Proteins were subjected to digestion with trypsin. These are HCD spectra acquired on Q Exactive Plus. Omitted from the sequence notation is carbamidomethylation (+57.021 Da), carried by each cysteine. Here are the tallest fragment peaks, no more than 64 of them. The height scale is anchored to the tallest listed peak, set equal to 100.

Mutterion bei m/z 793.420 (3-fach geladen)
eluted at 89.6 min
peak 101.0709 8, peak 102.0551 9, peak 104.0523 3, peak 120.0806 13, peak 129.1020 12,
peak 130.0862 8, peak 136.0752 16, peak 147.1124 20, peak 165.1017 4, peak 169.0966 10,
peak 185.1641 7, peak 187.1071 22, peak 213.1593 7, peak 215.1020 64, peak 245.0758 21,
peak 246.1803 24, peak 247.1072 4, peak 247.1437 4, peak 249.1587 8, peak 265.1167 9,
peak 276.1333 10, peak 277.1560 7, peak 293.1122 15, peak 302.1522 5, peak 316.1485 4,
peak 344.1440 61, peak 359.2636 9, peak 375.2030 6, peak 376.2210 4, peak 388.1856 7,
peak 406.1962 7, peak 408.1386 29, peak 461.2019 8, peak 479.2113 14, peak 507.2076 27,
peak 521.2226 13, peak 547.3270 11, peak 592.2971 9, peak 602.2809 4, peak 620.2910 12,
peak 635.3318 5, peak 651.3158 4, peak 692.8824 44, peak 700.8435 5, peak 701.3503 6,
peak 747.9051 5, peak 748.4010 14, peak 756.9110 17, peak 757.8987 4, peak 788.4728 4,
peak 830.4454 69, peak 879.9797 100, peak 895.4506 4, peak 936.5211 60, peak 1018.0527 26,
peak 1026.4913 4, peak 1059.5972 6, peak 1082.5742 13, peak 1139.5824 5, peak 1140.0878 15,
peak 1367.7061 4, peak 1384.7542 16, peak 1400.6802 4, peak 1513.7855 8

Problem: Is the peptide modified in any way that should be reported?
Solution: None.

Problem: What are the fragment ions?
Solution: 147.1124 -> y1; 246.1803 -> y2; 359.2636 -> y3; 547.3270 -> y5; 788.4728 -> y7; 1059.5972 -> y9; 1384.7542 -> y12; 692.8824 -> y12++; 756.9110 -> y13++; 830.4454 -> y14++; 879.9797 -> y15++; 936.5211 -> y16++; 1018.0527 -> y17++; 1082.5742 -> y18++; 1140.0878 -> y19++; 215.1020 -> b2; 344.1440 -> b3; 507.2076 -> b4; 620.2910 -> b5; 129.1020 -> y1-H2O; 130.0862 -> y1-NH3; 747.9051 -> y13-H2O++; 748.4010 -> y13-NH3++; 602.2809 -> b5-H2O; 701.3503 -> b6-H2O; 187.1071 -> a2; 316.1485 -> a3; 479.2113 -> a4; 592.2971 -> a5; 185.1641 -> internal IV-CO; 213.1593 -> internal IV; 245.0758 -> internal DE; 247.1437 -> internal VF; 249.1587 -> internal YI-CO; 265.1167 -> internal EY-CO; 276.1333 -> internal FQ; 277.1560 -> internal YI; 293.1122 -> internal EY; 302.1522 -> internal IGM; 375.2030 -> internal VFQ; 376.2210 -> internal YIV; 388.1856 -> internal EYI-H2O; 406.1962 -> internal EYI; 408.1386 -> internal DEY; 521.2226 -> internal DEYI; 101.0709 -> immonium Q; 102.0551 -> immonium E; 104.0523 -> immonium M; 120.0806 -> immonium F; 136.0752 -> immonium Y

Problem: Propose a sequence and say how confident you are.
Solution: VDEYIVFQPLDRDQIGMIVK
Estimated confidence: 99%

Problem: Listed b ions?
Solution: b2, b3, b4 and b5.